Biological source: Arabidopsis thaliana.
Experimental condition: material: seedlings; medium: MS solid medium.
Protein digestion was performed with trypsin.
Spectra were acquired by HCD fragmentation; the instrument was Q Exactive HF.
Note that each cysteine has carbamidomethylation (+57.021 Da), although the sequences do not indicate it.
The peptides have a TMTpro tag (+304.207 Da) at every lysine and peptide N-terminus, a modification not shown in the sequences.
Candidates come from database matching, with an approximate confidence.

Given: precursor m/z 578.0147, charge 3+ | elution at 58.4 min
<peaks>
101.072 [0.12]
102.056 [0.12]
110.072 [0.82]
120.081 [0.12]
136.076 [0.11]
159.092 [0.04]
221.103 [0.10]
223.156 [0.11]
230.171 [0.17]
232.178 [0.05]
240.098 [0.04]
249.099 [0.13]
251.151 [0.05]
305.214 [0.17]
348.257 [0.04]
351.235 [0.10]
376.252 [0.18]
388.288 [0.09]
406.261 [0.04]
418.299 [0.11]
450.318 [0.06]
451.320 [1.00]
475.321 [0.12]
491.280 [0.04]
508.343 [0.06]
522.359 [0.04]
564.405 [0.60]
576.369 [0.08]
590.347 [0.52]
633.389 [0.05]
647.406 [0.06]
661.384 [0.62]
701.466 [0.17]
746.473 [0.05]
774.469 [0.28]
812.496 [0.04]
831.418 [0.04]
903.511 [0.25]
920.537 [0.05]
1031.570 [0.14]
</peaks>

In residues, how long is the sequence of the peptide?
It contains 10 residues.

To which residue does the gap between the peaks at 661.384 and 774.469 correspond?
The difference is 113.085, which corresponds to leucine or isoleucine (L/I), residue mass 113.084.

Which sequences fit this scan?
1) AVN[+0.9840]ALEQHIK	99%

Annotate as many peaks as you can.
immonium Q (101.072), immonium E (102.056), immonium H (110.072), internal HI-CO (223.156), internal HI (251.151), intact tag (305.214), a1 (348.257), y3++ (351.235), b1 (376.252), y1 (451.320), b2 (475.321), y2 (564.405), b3 (590.347), a4 (633.389), b4 (661.384), y3 (701.466), a5 (746.473), b5 (774.469), y4-NH3 (812.496), b6 (903.511), b7 (1031.570)

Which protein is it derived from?
UDP-arabinopyranose mutase 2 (RGP2, Q9LFW1), residues 123 to 132; the same sequence is also encoded elsewhere (other genes: 1).

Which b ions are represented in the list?
b1, b2, b3, b4, b5, b6 and b7.

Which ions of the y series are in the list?
y1, y2 and y3.

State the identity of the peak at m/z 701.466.
That's y3 at m/z 701.466, in other words the last 3 residues (HIK), charge 1+.